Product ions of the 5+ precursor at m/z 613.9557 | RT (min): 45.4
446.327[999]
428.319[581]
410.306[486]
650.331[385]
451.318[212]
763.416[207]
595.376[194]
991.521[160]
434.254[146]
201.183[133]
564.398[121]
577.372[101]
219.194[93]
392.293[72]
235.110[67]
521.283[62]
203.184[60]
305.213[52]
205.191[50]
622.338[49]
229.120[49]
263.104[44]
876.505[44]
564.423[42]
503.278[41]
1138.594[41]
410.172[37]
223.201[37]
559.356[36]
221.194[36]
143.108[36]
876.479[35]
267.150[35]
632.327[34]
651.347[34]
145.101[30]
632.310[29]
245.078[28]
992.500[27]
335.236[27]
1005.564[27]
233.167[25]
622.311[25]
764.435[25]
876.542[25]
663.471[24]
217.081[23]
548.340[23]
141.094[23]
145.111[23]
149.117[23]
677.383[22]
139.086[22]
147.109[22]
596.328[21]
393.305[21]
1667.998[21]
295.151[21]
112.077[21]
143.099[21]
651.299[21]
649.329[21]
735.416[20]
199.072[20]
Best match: [+304.2054]-ESEIIDFFLGASLK[+304.2054]DEVLK[+304.2054]
Confidence: confident
Chemical formula: C120[13C]21H229N30[15N]3O41; Calculated monoisotopic mass: 3064.7464 Da; Precursor mass error: -1.4 ppm; Share of listed intensity explained: 30%; Backbone bonds with an ion: 11 of 18; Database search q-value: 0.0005; Source protein: Small ribosomal subunit protein uS5 (RPS2, A0ABI7WAC1); Position in protein: 106-124; Precursor neutral mass: 3064.742 Da; Stretches of unproven order: F8-L9, G10-E16
Identified fragments: 305.213 (whole tag), 410.172 (int(DFF)), 434.254 (b1), 451.318 (y1), 503.278 (b2-H2O), 521.283 (b2), 564.398 (y2), 622.338 (a3), 632.327 (b3-H2O), 650.331 (b3), 663.471 (y3), 735.416 (a4), 763.416 (b4), 876.505 (b5), 991.521 (b6), 1138.594 (b7), 1667.998 (y10)

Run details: The sample analysed here came from Felis catus. Recorded for this sample: time: 7 days post-infection. Protease used: trypsin. What were the spectra measured on? TripleTOF 5600.